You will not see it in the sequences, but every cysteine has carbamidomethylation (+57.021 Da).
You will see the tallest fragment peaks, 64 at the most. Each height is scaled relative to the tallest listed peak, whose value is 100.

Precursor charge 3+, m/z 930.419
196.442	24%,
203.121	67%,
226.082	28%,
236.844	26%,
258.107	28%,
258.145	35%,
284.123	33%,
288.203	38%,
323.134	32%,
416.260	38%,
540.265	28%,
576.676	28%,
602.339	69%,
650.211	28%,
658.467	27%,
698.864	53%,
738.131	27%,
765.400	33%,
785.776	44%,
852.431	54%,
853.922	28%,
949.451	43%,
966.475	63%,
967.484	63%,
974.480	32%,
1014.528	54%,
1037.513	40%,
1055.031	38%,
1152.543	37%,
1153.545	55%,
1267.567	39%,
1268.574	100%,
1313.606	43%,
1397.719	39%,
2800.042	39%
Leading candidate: YGSGSGQQSVTGVENADDANSYWQIR
How sure: fairly confident, 90%
Theoretical neutral mass: 2788.2325 Da | Bond coverage: 9 of 25 | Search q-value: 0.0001 | Protein: Stromal cell-derived factor 2-like 1 (SDF2L1, A0A671VFL4) | Residues: 59-84 | Taxon: Sparus aurata | Order not fixed by the main ion series: Y1-A16, I25-R26
Ions assigned:
ion	m/z
y4	602.339
y7 M+1	967.484
y7	966.475
y6	852.431
y7-NH3	949.451
y8	1037.513
y10	1267.567
y2	288.203
y3	416.260
y9	1152.543
internal-VTG	258.145
y5	765.400

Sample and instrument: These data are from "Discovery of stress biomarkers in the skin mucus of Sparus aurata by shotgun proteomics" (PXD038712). Species of origin: Sparus aurata. Sample details: material: skin mucus; treatment: hypoxia. The protease here was trypsin. Mass spectrometer: Q Exactive.